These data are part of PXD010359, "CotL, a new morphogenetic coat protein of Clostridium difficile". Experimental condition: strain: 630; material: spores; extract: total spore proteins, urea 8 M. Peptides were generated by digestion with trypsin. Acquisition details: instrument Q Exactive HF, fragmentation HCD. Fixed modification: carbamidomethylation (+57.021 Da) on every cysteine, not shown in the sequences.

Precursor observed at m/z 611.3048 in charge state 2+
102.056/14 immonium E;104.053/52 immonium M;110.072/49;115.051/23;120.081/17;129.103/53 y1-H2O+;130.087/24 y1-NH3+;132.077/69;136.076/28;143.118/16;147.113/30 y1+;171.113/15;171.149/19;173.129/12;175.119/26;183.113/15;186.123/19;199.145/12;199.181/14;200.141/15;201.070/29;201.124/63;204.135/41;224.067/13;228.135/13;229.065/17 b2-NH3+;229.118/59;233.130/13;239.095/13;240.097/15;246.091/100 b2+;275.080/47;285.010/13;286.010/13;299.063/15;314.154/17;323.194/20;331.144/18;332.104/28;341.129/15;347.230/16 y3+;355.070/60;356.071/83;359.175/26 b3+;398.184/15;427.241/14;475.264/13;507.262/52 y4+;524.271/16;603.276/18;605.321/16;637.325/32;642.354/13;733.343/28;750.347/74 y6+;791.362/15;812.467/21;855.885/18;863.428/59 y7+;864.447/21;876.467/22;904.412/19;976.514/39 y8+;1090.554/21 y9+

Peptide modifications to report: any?
No modification to report.

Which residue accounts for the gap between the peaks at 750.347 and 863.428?
gap=113.081; residue=leucine or isoleucine (L/I); residue mass=113.084

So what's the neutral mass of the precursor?
In daltons, 1220.595, from (m/z − 1.00728) × 2.

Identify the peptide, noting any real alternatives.
MNLLNECSLK [0.99]

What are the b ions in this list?
b2 and b3.

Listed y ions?
y1, y3, y4, y6, y7, y8 and y9.